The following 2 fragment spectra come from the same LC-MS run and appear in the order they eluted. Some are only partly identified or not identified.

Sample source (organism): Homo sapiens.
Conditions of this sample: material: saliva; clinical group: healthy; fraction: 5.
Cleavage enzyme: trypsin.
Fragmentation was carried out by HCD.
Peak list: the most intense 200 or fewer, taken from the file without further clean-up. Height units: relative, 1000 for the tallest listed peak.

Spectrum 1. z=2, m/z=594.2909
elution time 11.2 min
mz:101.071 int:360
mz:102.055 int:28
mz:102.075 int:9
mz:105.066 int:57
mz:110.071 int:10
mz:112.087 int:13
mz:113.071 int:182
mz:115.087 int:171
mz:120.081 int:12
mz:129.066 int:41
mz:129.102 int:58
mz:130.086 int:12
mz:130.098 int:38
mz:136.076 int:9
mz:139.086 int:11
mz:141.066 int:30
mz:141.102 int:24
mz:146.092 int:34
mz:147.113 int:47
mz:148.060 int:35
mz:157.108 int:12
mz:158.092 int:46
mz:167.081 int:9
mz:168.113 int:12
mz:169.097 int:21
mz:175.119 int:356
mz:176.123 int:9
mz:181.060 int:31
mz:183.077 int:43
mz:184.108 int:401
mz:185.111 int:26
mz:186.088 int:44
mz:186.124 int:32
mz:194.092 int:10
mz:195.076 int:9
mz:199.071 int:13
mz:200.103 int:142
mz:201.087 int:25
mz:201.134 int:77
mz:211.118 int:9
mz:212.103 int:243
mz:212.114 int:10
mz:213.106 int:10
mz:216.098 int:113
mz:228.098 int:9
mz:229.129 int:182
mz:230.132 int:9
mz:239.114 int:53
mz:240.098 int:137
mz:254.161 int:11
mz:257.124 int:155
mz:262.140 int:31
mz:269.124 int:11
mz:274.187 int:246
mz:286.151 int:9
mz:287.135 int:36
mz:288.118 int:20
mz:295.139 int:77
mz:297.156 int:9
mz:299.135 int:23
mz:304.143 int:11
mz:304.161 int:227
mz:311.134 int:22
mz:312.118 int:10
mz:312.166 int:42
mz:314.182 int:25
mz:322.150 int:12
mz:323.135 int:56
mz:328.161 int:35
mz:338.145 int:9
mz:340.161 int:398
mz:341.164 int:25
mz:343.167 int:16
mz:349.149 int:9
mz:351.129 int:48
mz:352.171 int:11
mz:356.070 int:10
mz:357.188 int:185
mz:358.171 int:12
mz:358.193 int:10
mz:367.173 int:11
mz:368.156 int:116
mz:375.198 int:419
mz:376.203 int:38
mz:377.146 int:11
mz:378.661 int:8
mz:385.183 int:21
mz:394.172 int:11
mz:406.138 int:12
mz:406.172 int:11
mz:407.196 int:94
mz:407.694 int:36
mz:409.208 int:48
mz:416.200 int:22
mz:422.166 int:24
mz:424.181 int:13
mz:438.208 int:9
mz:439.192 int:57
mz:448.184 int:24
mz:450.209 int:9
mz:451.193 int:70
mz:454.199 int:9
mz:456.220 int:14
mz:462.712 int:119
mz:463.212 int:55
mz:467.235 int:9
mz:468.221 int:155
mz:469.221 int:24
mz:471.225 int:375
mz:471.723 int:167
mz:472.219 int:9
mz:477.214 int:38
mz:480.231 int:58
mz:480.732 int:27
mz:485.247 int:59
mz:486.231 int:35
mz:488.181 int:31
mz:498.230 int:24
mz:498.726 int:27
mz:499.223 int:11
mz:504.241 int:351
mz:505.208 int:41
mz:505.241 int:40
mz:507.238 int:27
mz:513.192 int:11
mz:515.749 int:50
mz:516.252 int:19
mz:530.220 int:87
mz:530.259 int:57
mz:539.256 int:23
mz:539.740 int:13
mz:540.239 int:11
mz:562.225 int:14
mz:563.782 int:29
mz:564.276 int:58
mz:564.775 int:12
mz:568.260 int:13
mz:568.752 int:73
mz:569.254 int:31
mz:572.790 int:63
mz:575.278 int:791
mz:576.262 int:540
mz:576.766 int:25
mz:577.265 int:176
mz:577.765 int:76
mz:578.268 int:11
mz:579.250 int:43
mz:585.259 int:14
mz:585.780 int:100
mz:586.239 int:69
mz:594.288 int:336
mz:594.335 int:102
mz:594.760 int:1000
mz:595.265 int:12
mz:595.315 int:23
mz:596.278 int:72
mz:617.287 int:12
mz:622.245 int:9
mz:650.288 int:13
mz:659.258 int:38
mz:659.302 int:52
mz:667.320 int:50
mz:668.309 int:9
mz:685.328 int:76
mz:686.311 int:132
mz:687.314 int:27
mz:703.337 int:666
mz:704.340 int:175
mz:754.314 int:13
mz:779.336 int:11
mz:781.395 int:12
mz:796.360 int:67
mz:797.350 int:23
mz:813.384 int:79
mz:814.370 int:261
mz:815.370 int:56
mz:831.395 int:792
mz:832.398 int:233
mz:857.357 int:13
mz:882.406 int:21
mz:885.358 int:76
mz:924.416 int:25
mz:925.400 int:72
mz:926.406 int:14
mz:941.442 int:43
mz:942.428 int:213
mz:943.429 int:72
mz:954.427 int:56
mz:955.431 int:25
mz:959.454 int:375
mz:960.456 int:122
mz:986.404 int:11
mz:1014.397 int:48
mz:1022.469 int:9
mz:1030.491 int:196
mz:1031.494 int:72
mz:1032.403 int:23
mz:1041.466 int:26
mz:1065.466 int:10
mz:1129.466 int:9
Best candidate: R(cit)AQQQAEAER
Confidence in the match: near certain
Error: -1.5 ppm; Backbone bonds with an ion: 9 of 9; Taxon: Homo sapiens
Fragment matches: 175.119 y1, 304.161 y2, 375.198 y3, 504.241 y4, 575.278 y5, 703.337 y6, 352.171 y6^2, 831.395 y7, 416.200 y7^2, 959.454 y8, 480.231 y8^2, 1030.491 y9, 515.749 y9^2, 229.129 b2, 357.188 b3, 485.247 b4, 813.384 b7, 407.196 b7^2, 507.238 b9^2, 157.108 y1-H2O, 158.092 y1-NH3, 286.151 y2-H2O, 287.135 y2-NH3, 358.171 y3-NH3, 486.231 y4-H2O, 685.328 y6-H2O, 686.311 y6-NH3, 343.167 y6-H2O^2, 814.370 y7-NH3, 941.442 y8-H2O, 942.428 y8-NH3, 471.225 y8-H2O^2, 211.118 b2-H2O, 212.103 b2-NH3, 340.161 b3-NH3, 467.235 b4-H2O, 468.221 b4-NH3, 596.278 b5-NH3, 667.320 b6-NH3, 796.360 b7-NH3, 498.230 b9-H2O^2, 498.726 b9-NH3^2, 130.098 a1, 201.134 a2, 585.780 p-NH3^2, 594.288 p^2, 183.077 internal-AE-H2O, 200.103 internal-AQ, 201.087 internal-AE, 257.124 internal-QQ, 328.161 internal-AQQ, 385.183 internal-QQQ, 456.220 internal-AQQQ, 101.071 Q immonium, 102.055 E immonium, 112.087 R-NH3 immonium, 102.075 Q immonium iso1, 176.123 y1 iso1, 213.106 b2-NH3 iso1, 230.132 b2 iso1, 341.164 b3-NH3 iso1, 358.193 b3 iso1, 376.203 y3 iso1, 407.694 b7^2 iso1, 469.221 b4-NH3 iso1, 471.723 y8-H2O^2 iso1, 480.732 y8^2 iso1, 499.223 b9-NH3^2 iso1, 505.241 y4 iso1, 516.252 y9^2 iso1, 687.314 y6-NH3 iso1, 704.340 y6 iso1, 815.370 y7-NH3 iso1, 832.398 y7 iso1, 943.429 y8-NH3 iso1, 960.456 y8 iso1, 1031.494 y9 iso1

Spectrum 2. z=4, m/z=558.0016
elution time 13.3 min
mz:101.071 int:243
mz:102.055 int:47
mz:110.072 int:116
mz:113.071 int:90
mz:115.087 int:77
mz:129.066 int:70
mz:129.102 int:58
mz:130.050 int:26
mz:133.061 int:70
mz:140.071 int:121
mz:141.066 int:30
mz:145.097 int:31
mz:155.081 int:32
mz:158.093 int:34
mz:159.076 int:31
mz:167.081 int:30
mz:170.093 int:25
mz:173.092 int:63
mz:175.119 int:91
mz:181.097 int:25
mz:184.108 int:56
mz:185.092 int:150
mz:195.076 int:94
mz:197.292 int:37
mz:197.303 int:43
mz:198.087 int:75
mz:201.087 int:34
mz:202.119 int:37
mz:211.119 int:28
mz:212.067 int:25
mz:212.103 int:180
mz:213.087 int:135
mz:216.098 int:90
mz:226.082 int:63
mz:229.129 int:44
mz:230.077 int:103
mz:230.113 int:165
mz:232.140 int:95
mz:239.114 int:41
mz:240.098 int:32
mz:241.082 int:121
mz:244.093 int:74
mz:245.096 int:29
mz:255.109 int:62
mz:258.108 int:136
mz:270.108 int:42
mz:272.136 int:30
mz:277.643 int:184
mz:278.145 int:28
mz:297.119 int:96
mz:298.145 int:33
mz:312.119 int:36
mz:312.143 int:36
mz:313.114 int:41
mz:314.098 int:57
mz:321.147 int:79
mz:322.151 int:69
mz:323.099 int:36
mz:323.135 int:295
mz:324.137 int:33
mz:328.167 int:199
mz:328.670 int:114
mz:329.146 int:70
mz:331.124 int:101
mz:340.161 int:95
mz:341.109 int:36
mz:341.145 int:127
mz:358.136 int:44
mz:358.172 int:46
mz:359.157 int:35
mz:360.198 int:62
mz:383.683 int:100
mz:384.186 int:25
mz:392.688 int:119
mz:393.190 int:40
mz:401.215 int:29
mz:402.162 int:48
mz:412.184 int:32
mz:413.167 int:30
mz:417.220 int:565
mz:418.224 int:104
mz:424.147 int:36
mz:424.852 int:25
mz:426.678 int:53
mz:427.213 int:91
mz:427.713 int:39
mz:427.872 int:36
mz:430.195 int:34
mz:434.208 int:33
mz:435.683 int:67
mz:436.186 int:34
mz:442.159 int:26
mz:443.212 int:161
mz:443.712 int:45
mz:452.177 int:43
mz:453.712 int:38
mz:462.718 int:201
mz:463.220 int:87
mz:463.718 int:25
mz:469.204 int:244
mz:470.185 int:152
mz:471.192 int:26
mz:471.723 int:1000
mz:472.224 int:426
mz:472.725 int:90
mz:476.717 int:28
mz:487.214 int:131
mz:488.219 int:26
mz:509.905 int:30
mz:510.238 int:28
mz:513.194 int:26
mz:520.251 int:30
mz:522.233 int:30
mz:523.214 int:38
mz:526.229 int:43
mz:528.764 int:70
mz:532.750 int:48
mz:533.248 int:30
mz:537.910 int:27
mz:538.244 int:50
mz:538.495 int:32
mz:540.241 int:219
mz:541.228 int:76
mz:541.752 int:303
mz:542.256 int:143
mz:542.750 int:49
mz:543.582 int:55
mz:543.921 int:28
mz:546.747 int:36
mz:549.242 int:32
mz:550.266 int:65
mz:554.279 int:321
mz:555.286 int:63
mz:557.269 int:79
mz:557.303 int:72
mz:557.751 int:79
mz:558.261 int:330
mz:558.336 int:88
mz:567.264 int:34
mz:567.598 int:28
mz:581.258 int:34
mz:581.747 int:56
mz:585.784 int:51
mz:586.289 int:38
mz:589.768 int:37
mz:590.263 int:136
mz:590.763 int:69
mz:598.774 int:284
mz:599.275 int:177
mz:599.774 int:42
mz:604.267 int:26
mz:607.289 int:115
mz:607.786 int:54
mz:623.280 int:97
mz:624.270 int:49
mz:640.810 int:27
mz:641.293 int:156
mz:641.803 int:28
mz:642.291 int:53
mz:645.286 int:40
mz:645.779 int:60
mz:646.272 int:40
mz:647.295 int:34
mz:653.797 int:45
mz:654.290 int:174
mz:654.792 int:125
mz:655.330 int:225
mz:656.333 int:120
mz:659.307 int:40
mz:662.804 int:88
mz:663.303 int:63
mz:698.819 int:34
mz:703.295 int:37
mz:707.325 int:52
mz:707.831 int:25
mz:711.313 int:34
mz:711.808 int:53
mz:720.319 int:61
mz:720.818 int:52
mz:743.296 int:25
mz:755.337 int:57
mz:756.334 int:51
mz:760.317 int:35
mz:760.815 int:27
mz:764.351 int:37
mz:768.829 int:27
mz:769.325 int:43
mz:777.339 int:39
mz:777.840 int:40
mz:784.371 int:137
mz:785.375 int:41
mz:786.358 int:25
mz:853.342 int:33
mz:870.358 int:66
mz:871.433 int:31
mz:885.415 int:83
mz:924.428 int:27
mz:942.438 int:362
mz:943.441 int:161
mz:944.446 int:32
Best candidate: QTQEATNDQNR(cit)GTETHGQGR
Confidence in the match: likely
Alternative assignments: QTQEATNDQN(deam)RGTETHGQGR (long shot)
These differ only in where the modification sits.
Taxon: Homo sapiens
Fragment matches, taking the likeliest candidate: 175.119 y1, 232.140 y2, 360.198 y3, 417.220 y4, 554.279 y5, 277.643 y5^2, 655.330 y6, 328.167 y6^2, 784.371 y7, 392.688 y7^2, 885.415 y8, 443.212 y8^2, 942.438 y9, 471.723 y9^2, 550.266 y10^2, 607.289 y11^2, 230.113 b2, 358.172 b3, 487.214 b4, 158.093 y1-NH3, 383.683 y7-H2O^2, 434.208 y8-H2O^2, 924.428 y9-H2O, 462.718 y9-H2O^2, 541.752 y10-NH3^2, 598.774 y11-NH3^2, 662.804 y12-NH3^2, 720.319 y13-NH3^2, 777.339 y14-NH3^2, 212.103 b2-H2O, 213.087 b2-NH3, 340.161 b3-H2O, 341.145 b3-NH3, 469.204 b4-H2O, 470.185 b4-NH3, 540.241 b5-H2O, 541.228 b5-NH3, 641.293 b6-H2O, 755.337 b7-H2O, 870.358 b8-H2O, 101.071 a1, 202.119 a2, 141.066 internal-GT-H2O, 145.097 internal-AT-CO, 155.081 internal-AT-H2O, 159.076 internal-GT, 173.092 internal-AT, 198.087 internal-TN-H2O, 201.087 internal-EA, 211.119 internal-TH-CO, 216.098 internal-TN, 230.077 internal-ND, 239.114 internal-TH, 240.098 internal-QE-H2O, 244.093 internal-DQ, 258.108 internal-QE, 272.136 internal-NR(cit), 313.114 internal-TND-H2O, 329.146 internal-QEA, 331.124 internal-TND, 358.136 internal-NDQ, 359.157 internal-TQE, 402.162 internal-ATND, 430.195 internal-TQEA, 102.055 E immonium, 110.072 H immonium, 245.096 internal-DQ iso1, 278.145 y5^2 iso1, 328.670 y6^2 iso1, 384.186 y7-H2O^2 iso1, 393.190 y7^2 iso1, 418.224 y4 iso1, 443.712 y8^2 iso1, 463.220 y9-H2O^2 iso1, 463.718 y9-H2O^2 iso2, 471.192 b4-NH3 iso1, 472.224 y9^2 iso1, 472.725 y9^2 iso2, 488.219 b4 iso1, 542.256 y10-NH3^2 iso1, 555.286 y5 iso1, 599.275 y11-NH3^2 iso1, 599.774 y11-NH3^2 iso2, 607.786 y11^2 iso1, 642.291 b6-H2O iso1, 656.333 y6 iso1, 663.303 y12-NH3^2 iso1, 720.818 y13-NH3^2 iso1, 756.334 b7-H2O iso1, 777.840 y14-NH3^2 iso1, 785.375 y7 iso1, 943.441 y9 iso1, 944.446 y9 iso2